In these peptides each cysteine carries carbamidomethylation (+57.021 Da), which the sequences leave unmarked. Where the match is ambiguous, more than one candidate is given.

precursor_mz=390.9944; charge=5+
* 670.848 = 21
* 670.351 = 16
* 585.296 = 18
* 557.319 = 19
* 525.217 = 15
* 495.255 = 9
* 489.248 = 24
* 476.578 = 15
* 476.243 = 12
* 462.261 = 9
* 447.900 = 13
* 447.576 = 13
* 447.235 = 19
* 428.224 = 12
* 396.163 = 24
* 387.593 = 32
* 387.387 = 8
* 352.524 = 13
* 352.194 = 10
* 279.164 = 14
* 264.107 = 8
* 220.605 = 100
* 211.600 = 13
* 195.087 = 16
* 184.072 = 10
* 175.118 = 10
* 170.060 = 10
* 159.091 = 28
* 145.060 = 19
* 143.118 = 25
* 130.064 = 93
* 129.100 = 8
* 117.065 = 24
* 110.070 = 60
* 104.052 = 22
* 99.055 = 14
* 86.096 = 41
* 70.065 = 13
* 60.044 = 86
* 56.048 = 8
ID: HGSWGSGLDMHTKPWVR, probability 0.99
PTMs: none
Calculated mass: 1949.9319 Da
Bonds covered: 10 of 16
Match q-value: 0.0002
Taxon: Homo sapiens
Observed mass: 1949.936 Da
Explained peaks: 175.118 is y1 +R, 557.319 is y4 +PWV, 279.164 is y4^2, 462.261 is y7^2 +HTK, 352.194 is y8^3 +M, 585.296 is y9^2 +D, 428.224 is y10^3 +L, 670.351 is y11^2 +G, 447.235 is y11^3, 476.243 is y12^3 +S, 495.255 is y13^3 +G, 195.087 is b2 +HG, 525.217 is b5 +SWG, 264.107 is b3-H2O, 387.387 is prec-H2O^5, 387.593 is prec-NH3^5, 117.065 is internal-GS-CO, 145.060 is internal-GS, 60.044 is S immonium, 70.065 is P immonium, 86.096 is L/I immonium, 104.052 is M immonium, 110.070 is H immonium, 159.091 is W immonium, 476.578 is y12^3 13C, 670.848 is y11^2 13C

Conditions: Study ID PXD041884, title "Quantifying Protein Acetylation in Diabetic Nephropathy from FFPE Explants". Material from Homo sapiens was analysed. Experimental condition: material: kidney explant tissue (formalin-fixed paraffin-embedded); clinical group: non-diabetic control. The proteins were cleaved with trypsin. Acquisition: CID on 6550 iFunnel Q-TOF LC/MS.